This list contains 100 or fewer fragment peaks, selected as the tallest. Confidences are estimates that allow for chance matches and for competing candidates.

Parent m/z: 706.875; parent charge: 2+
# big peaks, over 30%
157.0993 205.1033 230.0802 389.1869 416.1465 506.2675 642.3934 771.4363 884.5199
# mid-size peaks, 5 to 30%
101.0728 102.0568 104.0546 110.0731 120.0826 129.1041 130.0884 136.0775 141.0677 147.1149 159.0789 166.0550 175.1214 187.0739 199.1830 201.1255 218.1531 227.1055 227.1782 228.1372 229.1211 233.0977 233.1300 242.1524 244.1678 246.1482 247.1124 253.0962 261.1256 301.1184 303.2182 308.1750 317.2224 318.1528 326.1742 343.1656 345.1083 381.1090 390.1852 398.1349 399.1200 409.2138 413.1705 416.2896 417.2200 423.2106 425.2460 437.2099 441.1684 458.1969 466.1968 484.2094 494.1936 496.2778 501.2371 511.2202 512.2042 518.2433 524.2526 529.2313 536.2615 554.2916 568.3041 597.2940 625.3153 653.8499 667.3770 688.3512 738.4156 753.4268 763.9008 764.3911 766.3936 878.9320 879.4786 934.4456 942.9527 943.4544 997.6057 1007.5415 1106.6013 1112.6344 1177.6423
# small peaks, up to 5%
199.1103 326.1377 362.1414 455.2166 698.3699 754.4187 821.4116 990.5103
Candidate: ADNDLIEPEVVAK
How sure: secure, 99%
Chemical formula: C61H101N15O23; Monoisotopic mass: 1411.7195 Da; Intensity explained: 45%; Bonds covered: 10 of 12; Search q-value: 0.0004; Protein: Osmoprotectant ABC transporter substrate-binding protein (RAK27_17100, A0AAW9JYI0); Location: 281-293; Precursor neutral mass: 1411.735 Da; Order not shown by the fragments: A1-D2, P8-E9
Labelled peaks: [(102.06, "E immonium"), (129.10, "y1-H2O"), (130.09, "y1-NH3"), (147.11, "y1"), (159.08, "a2"), (187.07, "b2"), (201.13, "y2-NH3"), (218.15, "y2"), (301.12, "b3"), (317.22, "y3"), (326.17, "internal-PEV"), (343.17, "internal-NDL"), (345.11, "internal-DND"), (398.13, "b4-H2O"), (399.12, "b4-NH3"), (416.15, "b4"), (416.29, "y4"), (425.25, "internal-PEVV"), (455.22, "internal-EPEV"), (458.20, "internal-DNDL"), (501.24, "a5"), (511.22, "b5-H2O"), (512.20, "b5-NH3"), (529.23, "b5"), (642.39, "y6"), (698.37, "prec-NH3²⁺"), (753.43, "y7-H2O"), (771.44, "y7"), (884.52, "y8"), (997.61, "y9"), (1112.63, "y10")]

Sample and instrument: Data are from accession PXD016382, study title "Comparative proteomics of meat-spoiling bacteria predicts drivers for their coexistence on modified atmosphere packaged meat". Recorded for this sample: material: bacterial cells; medium: meat simulation medium; time: exponential growth phase. Peptides were generated by digestion with trypsin. MS/MS on Q Exactive HF-X, fragmentation by HCD.